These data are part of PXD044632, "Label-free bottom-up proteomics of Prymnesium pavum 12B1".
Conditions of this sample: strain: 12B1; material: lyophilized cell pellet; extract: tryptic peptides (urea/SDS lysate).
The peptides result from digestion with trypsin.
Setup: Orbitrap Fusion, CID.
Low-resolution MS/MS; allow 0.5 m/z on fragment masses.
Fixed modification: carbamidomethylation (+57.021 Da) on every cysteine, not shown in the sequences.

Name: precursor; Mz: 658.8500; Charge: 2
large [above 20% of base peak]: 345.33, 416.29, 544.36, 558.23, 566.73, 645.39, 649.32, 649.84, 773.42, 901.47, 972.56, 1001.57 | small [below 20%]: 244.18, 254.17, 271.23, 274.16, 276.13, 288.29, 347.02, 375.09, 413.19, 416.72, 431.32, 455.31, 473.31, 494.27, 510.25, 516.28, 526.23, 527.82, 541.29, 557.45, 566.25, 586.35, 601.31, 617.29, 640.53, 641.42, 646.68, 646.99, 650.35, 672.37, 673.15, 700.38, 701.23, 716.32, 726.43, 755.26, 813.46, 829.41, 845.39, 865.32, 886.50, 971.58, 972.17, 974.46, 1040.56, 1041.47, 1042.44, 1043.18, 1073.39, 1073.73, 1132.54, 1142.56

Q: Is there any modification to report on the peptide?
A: No, there is none to report.

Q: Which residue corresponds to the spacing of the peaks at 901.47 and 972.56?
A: The two peaks differ by 71.09; this matches alanine (A), residue mass 71.04.

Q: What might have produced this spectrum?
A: LAMDLQTQAGLR (0.99)

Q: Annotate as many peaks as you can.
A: 271.23 y2-NH3+, 288.29 y2+ or a3+, 345.33 y3+, 413.19 b4-H2O+, 416.29 y4+, 431.32 b4+, 516.28 a5+, 526.23 b5-H2O+, 544.36 y5+, 566.73 y10++, 645.39 y6+, 649.84 parent-H2O++, 672.37 b6+, 773.42 y7+, 886.50 y8+, 901.47 b8+, 972.56 b9+, 1001.57 y9+, 1132.54 y10+, 1142.56 b11+

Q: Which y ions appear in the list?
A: y3, y4, y5, y6, y7, y8, y9 and y10.

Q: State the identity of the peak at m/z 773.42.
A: m/z: 773.42 | Ion: y7+ | Description: the last 7 residues (QTQAGLR), charge 1+